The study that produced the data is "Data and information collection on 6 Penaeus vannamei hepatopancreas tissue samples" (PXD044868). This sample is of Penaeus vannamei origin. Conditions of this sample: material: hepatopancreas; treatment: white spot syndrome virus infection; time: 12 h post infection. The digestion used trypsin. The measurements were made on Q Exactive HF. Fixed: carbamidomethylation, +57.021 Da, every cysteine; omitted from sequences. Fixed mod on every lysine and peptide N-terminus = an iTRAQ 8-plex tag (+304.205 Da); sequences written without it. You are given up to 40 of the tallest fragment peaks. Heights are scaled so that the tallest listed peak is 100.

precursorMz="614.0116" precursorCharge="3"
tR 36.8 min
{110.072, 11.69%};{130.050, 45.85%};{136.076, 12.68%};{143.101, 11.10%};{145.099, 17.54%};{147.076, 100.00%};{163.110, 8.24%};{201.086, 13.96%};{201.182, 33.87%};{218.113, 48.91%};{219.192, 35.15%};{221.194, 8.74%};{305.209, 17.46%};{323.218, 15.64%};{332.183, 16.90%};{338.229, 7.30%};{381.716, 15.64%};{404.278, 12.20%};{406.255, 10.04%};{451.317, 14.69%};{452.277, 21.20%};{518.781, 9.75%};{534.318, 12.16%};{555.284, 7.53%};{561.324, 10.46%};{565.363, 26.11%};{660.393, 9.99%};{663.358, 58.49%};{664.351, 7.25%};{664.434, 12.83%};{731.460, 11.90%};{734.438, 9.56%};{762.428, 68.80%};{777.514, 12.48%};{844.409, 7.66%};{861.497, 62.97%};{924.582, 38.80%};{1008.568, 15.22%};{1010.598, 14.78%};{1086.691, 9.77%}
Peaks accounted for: 844.409 = y7 | 555.284 = y10++ | 404.278 = b1 | 731.460 = b4
Putative peptide: VVIDPPAPVQEESR
Reliability: about even
Runners-up: -
Precursor neutral mass: 1839.013 Da